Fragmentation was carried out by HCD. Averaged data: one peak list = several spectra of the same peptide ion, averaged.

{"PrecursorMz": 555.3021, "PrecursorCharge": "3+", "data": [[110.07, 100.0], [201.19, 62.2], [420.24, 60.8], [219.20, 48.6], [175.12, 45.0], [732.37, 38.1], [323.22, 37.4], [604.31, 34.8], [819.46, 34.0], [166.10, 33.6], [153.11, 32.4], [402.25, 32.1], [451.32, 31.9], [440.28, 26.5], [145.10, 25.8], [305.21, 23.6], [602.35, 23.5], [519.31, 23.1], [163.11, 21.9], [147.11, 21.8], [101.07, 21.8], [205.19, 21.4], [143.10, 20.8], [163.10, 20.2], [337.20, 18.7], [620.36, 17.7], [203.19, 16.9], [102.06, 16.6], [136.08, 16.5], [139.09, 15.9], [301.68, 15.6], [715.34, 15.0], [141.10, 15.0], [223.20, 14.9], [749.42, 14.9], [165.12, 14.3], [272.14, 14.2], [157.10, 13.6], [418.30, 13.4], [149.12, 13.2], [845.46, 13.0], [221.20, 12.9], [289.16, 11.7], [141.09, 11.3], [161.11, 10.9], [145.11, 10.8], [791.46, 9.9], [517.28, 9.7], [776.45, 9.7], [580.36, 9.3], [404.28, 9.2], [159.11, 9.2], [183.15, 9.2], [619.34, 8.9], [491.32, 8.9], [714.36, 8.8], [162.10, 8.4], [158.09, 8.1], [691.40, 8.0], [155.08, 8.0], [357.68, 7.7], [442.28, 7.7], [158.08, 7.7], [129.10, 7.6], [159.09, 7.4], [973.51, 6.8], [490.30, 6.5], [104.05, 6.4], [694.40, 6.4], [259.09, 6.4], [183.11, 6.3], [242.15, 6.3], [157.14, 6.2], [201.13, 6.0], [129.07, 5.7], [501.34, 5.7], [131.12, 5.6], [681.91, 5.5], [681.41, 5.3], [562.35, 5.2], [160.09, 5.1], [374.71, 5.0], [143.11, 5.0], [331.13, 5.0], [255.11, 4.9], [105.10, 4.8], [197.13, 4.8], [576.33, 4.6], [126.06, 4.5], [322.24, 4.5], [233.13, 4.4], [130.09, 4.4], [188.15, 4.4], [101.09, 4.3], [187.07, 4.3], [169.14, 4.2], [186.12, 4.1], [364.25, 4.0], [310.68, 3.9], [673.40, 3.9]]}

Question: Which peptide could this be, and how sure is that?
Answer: (itraq8)-DVTAGAIQSDINR [0.99]

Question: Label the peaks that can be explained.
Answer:
- 101.07: imm Q
- 158.09: y1-NH3
- 175.12: y1
- 242.15: internal GAI
- 272.14: y2-NH3
- 289.16: y2
- 305.21: tag ion
- 331.13: internal QSD
- 357.68: y6-H2O++
- 402.25: y3
- 420.24: b1
- 491.32: a2
- 517.28: y4
- 602.35: b3-H2O
- 604.31: y5
- 620.36: b3
- 691.40: b4
- 714.36: y6-H2O
- 715.34: y6-NH3
- 732.37: y6
- 791.46: a6
- 819.46: b6
- 845.46: y7
- 973.51: y9

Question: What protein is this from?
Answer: Bifunctional aspartokinase/homoserine dehydrogenase 2 (metL, P00562), residues 793 to 805.